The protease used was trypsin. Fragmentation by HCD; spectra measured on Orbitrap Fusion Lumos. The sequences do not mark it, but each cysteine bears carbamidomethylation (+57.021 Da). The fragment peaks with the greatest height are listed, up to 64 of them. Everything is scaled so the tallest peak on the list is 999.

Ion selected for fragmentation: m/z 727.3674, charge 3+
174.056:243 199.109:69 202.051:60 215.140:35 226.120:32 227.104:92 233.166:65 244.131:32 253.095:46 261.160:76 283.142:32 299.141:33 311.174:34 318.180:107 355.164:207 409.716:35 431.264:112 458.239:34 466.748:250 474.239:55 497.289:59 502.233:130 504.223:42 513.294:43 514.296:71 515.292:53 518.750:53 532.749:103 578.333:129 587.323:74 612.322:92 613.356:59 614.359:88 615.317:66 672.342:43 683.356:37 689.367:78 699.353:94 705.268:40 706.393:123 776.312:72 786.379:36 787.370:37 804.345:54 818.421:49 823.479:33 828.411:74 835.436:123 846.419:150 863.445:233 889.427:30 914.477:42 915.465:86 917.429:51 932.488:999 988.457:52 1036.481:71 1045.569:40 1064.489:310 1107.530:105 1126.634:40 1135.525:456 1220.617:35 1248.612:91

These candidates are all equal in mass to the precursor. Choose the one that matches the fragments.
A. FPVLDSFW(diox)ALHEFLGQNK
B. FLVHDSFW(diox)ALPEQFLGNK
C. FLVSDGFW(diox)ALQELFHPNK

B.

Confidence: probable, 90%
Peak identities:
| m/z | ion |
|---|---|
| 199.11 | int PE-CO |
| 227.10 | int PE |
| 233.17 | a2 |
| 244.13 | y2-NH3 |
| 253.10 | int HD |
| 261.16 | b2 |
| 318.18 | y3 |
| 355.16 | int PEQ |
| 431.26 | y4 |
| 458.24 | y8-NH3²⁺ |
| 466.75 | y8²⁺ |
| 497.29 | b4 |
| 502.23 | int PEQF |
| 532.75 | b8²⁺ |
| 578.33 | y5 |
| 612.32 | b5 |
| 615.32 | int PEQFL |
| 672.34 | int PEQFLG |
| 689.37 | y6-NH3 |
| 699.35 | b6 |
| 706.39 | y6 |
| 818.42 | a7 |
| 828.41 | b7-H2O |
| 835.44 | y7 |
| 846.42 | b7 |
| 914.48 | y8-H2O |
| 915.47 | y8-NH3 |
| 932.49 | y8 |
| 1045.57 | y9 |
| 1064.49 | b8 |
| 1107.53 | a9 |
| 1135.53 | b9 |
| 1220.62 | a10 |
| 1248.61 | b10 |